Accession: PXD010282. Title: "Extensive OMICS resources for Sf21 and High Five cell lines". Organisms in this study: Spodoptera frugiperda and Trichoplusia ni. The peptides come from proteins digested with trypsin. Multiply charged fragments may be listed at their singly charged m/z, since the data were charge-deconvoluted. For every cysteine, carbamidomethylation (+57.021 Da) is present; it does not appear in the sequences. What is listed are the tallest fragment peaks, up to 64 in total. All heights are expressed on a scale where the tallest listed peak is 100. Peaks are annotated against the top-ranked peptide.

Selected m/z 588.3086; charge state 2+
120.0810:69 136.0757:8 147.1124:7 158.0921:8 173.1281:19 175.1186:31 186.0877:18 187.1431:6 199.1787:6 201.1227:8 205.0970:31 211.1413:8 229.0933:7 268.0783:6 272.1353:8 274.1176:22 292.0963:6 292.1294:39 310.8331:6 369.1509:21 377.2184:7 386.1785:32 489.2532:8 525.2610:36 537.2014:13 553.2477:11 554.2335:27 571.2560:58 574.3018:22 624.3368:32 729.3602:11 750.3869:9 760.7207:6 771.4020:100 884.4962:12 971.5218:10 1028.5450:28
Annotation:
ion	m/z
y1 +K	147.11
y4 +TNY	525.26
y5 +V	624.34
y6 +F	771.40
y7 +L	884.50
y8 +S	971.52
y9 +G	1028.55
b2 +FG	205.10
b3 +S	292.13
b3-H2O	274.12
int. SL-CO	173.13
int. SL	201.12
imm F	120.08
imm Y	136.08
Best candidate: FGSLFVTNYK (near certain)
PTMs: none | Calculated mass: 1174.6023 Da | Mass error: +0.3 ppm | Cleavages seen: 7 of 9 | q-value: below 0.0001 | From protein: Myotubularin-related protein 10-B (LOC113503600, A0A7E5WL24) | Protein positions: 62-71 | Taxon: Trichoplusia ni | Observed mass: 1174.603 Da | Order not shown by the fragments: T7-Y9